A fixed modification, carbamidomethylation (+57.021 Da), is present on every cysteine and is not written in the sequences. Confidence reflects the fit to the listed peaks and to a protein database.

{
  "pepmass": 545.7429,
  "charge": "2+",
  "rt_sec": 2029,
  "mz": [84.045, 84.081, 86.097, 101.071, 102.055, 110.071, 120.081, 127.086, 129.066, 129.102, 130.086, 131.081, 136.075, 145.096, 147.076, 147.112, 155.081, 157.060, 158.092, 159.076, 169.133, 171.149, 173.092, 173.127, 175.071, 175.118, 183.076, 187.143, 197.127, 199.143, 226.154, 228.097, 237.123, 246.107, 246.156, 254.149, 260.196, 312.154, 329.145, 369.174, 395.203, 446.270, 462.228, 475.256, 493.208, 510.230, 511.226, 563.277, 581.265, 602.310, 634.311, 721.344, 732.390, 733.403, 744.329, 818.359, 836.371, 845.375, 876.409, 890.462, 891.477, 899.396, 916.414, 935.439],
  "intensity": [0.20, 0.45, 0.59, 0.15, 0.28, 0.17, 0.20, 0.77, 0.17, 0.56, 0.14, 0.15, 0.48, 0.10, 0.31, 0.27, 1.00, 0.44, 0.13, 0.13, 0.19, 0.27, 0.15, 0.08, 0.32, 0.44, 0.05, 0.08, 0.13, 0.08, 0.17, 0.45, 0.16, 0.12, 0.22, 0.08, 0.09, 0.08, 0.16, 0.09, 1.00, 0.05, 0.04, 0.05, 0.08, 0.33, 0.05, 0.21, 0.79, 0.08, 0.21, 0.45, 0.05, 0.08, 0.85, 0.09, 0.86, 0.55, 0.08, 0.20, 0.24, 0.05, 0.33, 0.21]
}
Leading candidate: SSATYADGYR (prob. 99%)
Molecular formula: C46H67N13O18; Calculated monoisotopic mass: 1089.4727 Da; Taxon: Mytilus edulis
Fragment assignments: 131.081 internal SA-CO; 136.075 imm Y; 145.096 internal AT-CO; 147.076 a2; 155.081 internal AT-H2O; 157.060 b2-H2O; 158.092 y1-NH3; 159.076 internal SA; 173.092 internal AT; 175.071 b2; 175.118 y1; 228.097 b3-H2O; 246.107 b3; 329.145 b4-H2O; 395.203 y3; 493.208 y4-NH3; 510.230 y4; 744.329 y6; 845.375 y7; 916.414 y8

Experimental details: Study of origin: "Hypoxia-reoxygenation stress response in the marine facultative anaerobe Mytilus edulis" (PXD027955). The material is from Mytilus edulis. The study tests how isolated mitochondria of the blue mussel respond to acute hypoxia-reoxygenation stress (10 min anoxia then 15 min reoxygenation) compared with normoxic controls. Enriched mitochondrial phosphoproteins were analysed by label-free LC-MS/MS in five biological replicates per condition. Recorded for this sample: material: digestive gland mitochondria; extract: phosphoprotein enrichment; treatment: hypoxia-reoxygenation (10 min anoxia, 15 min reoxygenation). The peptides result from digestion with trypsin. Acquired on Q Exactive.